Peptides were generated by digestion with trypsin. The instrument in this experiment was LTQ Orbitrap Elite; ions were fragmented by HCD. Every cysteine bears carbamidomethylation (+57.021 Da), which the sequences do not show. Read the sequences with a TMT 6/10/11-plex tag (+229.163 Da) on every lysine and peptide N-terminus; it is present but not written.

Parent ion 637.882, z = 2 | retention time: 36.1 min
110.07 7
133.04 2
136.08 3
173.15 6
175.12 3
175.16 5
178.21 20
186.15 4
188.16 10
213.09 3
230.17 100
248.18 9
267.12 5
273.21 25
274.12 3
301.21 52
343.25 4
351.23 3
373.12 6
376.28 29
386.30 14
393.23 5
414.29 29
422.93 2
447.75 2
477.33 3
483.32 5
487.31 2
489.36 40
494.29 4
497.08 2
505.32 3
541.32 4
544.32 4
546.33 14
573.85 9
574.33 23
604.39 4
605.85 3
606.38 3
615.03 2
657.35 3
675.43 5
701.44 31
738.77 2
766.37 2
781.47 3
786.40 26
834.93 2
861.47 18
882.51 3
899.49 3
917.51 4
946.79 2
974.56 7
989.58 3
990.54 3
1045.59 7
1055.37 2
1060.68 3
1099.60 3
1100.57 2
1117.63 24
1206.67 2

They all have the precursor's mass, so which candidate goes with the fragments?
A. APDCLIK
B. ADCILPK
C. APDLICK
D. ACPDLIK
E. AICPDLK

E.

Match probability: 99%
Matched peaks: 230.17 [cleaved tag]; 301.21 [b1]; 489.36 [y2]; 701.44 [y4]; 376.28 [y1]; 414.29 [b2]; 786.40 [b5]; 273.21 [a1]; 574.33 [b3]; 861.47 [y5]; 546.33 [a3]; 386.30 [a2]; 974.56 [y6]; 373.12 [internal CPD]; 604.39 [y3]; 274.12 [internal IC]; 899.49 [b6]; 351.23 [y4 2+]; 213.09 [internal PD]; 133.04 [immonium C(cam)]